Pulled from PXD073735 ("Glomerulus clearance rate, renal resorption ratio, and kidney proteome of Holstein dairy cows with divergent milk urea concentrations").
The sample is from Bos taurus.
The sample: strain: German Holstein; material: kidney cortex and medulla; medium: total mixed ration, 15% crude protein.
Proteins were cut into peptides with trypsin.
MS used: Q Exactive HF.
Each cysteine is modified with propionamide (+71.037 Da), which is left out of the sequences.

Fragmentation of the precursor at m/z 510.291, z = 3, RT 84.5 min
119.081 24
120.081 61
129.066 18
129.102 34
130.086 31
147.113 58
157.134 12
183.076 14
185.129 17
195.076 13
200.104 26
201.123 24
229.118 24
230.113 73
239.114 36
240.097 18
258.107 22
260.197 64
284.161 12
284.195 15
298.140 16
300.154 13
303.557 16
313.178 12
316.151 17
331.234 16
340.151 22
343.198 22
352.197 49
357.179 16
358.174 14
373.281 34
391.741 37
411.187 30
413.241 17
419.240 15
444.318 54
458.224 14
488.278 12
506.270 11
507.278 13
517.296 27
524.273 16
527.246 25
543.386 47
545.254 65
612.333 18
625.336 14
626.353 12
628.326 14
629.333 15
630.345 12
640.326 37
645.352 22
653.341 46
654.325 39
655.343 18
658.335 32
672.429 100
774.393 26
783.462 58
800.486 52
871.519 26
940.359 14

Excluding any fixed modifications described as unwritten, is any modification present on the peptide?
No, nothing to report.

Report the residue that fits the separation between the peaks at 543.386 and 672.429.
The residue mass of glutamate (E) is 129.043, which matches the gap of 129.043.

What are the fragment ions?
| m/z | ion |
|---|---|
| 147.11 | y1 |
| 260.20 | y2 |
| 373.28 | y3 |
| 444.32 | y4 |
| 543.39 | y5 |
| 672.43 | y6 |
| 800.49 | y7 |
| 871.52 | y8 |
| 230.11 | b2 |
| 343.20 | b3 |
| 458.22 | b4 |
| 545.25 | b5 |
| 658.34 | b6 |
| 129.10 | y1-H2O |
| 130.09 | y1-NH3 |
| 783.46 | y7-NH3 |
| 391.74 | y7-H2O(2+) |
| 527.25 | b5-H2O |
| 640.33 | b6-H2O |
| 630.35 | a6 |
| 157.13 | LA-CO internal |
| 185.13 | LA internal |
| 200.10 | AQ internal |
| 201.12 | SL internal |
| 229.12 | LD internal |
| 240.10 | QE-H2O internal |
| 258.11 | QE internal |
| 284.20 | VAL internal |
| 298.14 | LDS-H2O internal |
| 300.15 | EVA internal |
| 316.15 | LDS internal |
| 357.18 | QLD internal |
| 413.24 | EVAL internal |

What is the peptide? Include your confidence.
TQLDSLAQEVALLK
Certainty: 0.99
Lower-ranked matches: none in contention
Probable co-eluting peptide: THLPGFVEQADALK, 3+, precursor 509.27. Ions: b2 239.11, y3 331.23, b3 352.20, b5 506.27, y5 517.30, y6 645.35, b6 653.34